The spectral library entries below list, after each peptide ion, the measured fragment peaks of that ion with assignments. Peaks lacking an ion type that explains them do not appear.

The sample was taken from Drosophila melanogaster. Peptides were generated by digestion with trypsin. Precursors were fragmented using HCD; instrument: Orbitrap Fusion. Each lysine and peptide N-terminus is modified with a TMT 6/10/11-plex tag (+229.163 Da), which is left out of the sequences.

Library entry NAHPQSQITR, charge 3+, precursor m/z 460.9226
158.09	5	y1-17
175.12	21	y1
198.12	9	internal PQ-28
215.14	2	internal IT
216.10	13	internal QS
226.12	16	internal PQ
230.17	21	whole tag
259.14	9	y2-17
276.17	8	y2
276.66	6	b3^2
295.14	2	internal PQS-18
313.15	5	internal PQS
316.22	7	a1
326.14	2	internal QSQ-18
329.18	2	internal SQI
344.16	2	internal QSQ
344.21	60	b1
357.70	2	y6-18^2
372.22	4	y3-17
387.25	50	a2
389.21	3	b5^2
389.25	7	y3
406.72	5	y7-17^2
415.23	4	y7^2
415.25	100	b2
423.72	3	b6-18^2
441.21	5	internal PQSQ
500.28	4	y4-17
517.31	8	y4
524.31	42	a3
552.31	46	b3
586.33	2	y5-18
587.31	2	y5-17
604.34	63	y5
714.39	7	y6-18
715.37	25	y6-17
732.40	43	y6
812.42	3	y7-17
829.45	32	y7
Probability: 99%

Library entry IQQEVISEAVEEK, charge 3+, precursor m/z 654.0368
183.11	7	internal IS-18
199.07	5	internal SE-18
201.09	5	internal EA
201.12	6	internal IS
217.08	13	internal SE
230.17	50	whole tag
240.10	4	internal QE-18
258.11	5	internal QE
270.11	4	internal SEA-18
282.18	4	internal VIS-18
288.12	7	internal SEA
300.19	6	internal VIS
315.26	7	a1
343.25	19	b1
376.28	57	y1
471.31	20	b2
487.31	6	y2-18
505.32	46	y2
599.37	26	b3
616.35	11	y3-18
634.36	67	y3
700.42	8	a4
728.41	100	b4
733.43	33	y4
799.49	9	a5
804.47	17	y5
827.48	84	b5
933.51	5	y6
940.57	22	b6
1009.59	11	b7-18
1020.54	10	y7
1027.60	7	b7
1156.64	7	b8
1227.68	6	b9
Probability: 99%

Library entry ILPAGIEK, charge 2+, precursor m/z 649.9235
169.10	2	internal PA
226.12	4	internal PAG
230.17	74	whole tag
315.26	35	a1
339.20	4	internal LPAG
343.25	79	b1
376.27	28	y1
422.26	4	y6^2
428.34	9	a2
456.34	60	b2
468.24	3	internal PAGIE
478.80	3	y7^2
487.31	1	y2-18
505.32	19	y2
553.39	2	b3
596.43	2	a4
618.40	4	y3
624.43	4	b4
640.92	1	p-18^2
675.42	19	y4
681.45	6	b5
746.46	13	y5
766.54	2	a6
794.53	4	b6
825.50	4	y6-18
843.51	100	y6
923.57	5	b7
938.59	2	y7-18
956.60	32	y7
Probability: 99%

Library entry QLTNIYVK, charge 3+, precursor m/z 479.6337
136.08	42	Y immonium
198.09	2	internal TN-18
216.10	2	internal TN
230.17	25	whole tag
330.23	5	a1
358.23	39	b1
376.28	73	y1
443.32	5	a2
471.31	30	b2
475.34	77	y2
544.37	2	a3
554.35	16	b3-18
572.36	29	b3
638.41	45	y3
658.41	12	a4
668.39	10	b4-18
686.40	100	b4
751.49	2	y4
771.49	9	a5
782.46	2	b5-17
799.49	19	b5
962.55	2	b6
Probability: 99%

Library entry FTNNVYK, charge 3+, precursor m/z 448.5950
120.08	1	F immonium
136.08	16	Y immonium
230.17	35	whole tag
349.24	11	a1
359.25	1	y1-17
376.28	57	y1
377.24	34	b1
450.29	4	a2
460.28	6	b2-18
478.29	25	b2
521.33	1	y2-18
539.34	100	y2
564.33	12	a3
574.32	5	b3-18
592.33	58	b3
638.41	4	y3
678.38	26	a4
689.35	8	b4-17
706.37	52	b4
777.45	2	a5
805.44	1	b5
Probability: 99%